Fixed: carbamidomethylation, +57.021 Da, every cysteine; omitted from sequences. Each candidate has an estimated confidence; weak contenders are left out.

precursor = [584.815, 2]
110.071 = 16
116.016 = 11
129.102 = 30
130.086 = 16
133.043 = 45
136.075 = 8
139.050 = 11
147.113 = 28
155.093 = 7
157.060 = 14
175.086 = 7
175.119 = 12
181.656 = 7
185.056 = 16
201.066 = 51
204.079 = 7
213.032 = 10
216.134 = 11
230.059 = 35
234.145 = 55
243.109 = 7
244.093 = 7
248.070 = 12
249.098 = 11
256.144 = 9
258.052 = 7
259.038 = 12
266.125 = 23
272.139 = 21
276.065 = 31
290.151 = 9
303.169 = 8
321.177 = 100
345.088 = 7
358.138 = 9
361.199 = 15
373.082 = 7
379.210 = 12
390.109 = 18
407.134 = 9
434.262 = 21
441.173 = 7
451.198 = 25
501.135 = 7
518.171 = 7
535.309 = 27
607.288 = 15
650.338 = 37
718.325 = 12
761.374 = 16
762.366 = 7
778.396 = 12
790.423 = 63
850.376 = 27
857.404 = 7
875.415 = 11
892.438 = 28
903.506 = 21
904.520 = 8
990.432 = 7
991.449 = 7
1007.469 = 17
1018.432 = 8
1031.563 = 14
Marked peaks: 175.119 = y1 +R | 790.423 = y6 | 903.506 = y7 +I | 1031.563 = y8 +Q | 266.125 = b2 +HQ | 379.210 = b3 +I | 249.098 = b2-17 | 361.199 = b3-18 | 110.071 = immonium H | 136.075 = immonium Y
Best match: HQIPQVYQR, 0.95
Modifications: none; Formula: C52H81N17O14; Theoretical neutral mass: 1167.6149 Da; Share of listed intensity explained: 17%; Backbone bonds with an ion: 4 of 8; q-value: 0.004; Protein: Conserved protein (Rv1767, O06800); Protein positions: 23-31; Taxon: Mycobacterium tuberculosis; Observed mass: 1167.615 Da; Order taken from the database: P4-Q8

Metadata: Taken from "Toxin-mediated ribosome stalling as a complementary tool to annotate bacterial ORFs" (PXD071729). The sample originates from Mycobacterium tuberculosis H37Rv. The digesting enzyme was trypsin. Acquisition instrument: Orbitrap Eclipse.